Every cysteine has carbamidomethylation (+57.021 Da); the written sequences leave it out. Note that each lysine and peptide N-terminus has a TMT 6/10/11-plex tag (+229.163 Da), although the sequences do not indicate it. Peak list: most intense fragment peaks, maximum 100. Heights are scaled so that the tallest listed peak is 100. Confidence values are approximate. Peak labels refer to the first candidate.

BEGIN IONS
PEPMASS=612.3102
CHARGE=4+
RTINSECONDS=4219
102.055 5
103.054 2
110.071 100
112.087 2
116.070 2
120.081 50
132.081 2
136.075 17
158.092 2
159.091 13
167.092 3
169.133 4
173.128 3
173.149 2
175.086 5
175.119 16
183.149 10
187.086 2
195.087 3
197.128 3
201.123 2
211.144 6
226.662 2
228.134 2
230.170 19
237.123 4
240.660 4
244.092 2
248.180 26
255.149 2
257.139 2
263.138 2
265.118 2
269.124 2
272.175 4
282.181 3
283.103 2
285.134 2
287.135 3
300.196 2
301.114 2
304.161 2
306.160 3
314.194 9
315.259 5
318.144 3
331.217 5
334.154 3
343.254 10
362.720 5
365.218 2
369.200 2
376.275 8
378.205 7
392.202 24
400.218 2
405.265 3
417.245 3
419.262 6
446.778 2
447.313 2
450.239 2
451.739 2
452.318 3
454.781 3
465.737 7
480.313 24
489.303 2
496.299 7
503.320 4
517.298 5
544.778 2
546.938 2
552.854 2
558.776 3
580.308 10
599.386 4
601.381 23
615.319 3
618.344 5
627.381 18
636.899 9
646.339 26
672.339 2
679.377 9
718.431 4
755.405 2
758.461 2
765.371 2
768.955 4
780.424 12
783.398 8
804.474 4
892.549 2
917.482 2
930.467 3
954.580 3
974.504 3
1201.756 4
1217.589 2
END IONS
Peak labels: 175.119 is y1, 304.161 is y2, 417.245 is y3, 580.308 is y4, 679.377 is y5, 780.424 is y6, 917.482 is y7, 974.504 is y8, 1217.589 is y10, 331.217 is b1, 517.298 is b2, 646.339 is b3, 783.398 is b4, 392.202 is b4++, 930.467 is b5, 465.737 is b5++, 558.776 is b6++, 615.319 is b7++, 672.339 is b8++, 765.371 is b10++, 158.092 is y1-NH3, 287.135 is y2-NH3, 400.218 is y3-NH3, 450.239 is y7-H2O++, 489.303 is a2, 618.344 is a3, 755.405 is a4, 167.092 is internal GH-CO, 173.128 is internal TV-CO, 195.087 is internal GH, 201.123 is internal TV, 228.134 is internal LN, 244.092 is internal NE, 257.139 is internal HF-CO, 263.138 is internal VY, 283.103 is internal NEG-H2O, 285.134 is internal HF, 301.114 is internal NEG, 306.160 is internal FW-CO, 334.154 is internal FW, 102.055 is immonium E, 110.071 is immonium H, 112.087 is immonium R-NH3, 120.081 is immonium F, 136.075 is immonium Y, 159.091 is immonium W, 230.170 is tag ion
First choice: TWEHFWLNEGHTVYLER (almost certain, 99%)
PTMs: only the fixed ones
Share of listed intensity explained: 59%
Backbone bonds with an ion: 16 of 16
Taxon: Oreochromis niloticus
Order taken from the database: none

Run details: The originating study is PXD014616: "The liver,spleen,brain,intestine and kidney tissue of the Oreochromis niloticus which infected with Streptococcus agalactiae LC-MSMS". Sample source (organism): Oreochromis niloticus niloticus. The sample: fraction: 10. The peptides come from proteins digested with trypsin. Spectra were recorded on Q Exactive using HCD fragmentation.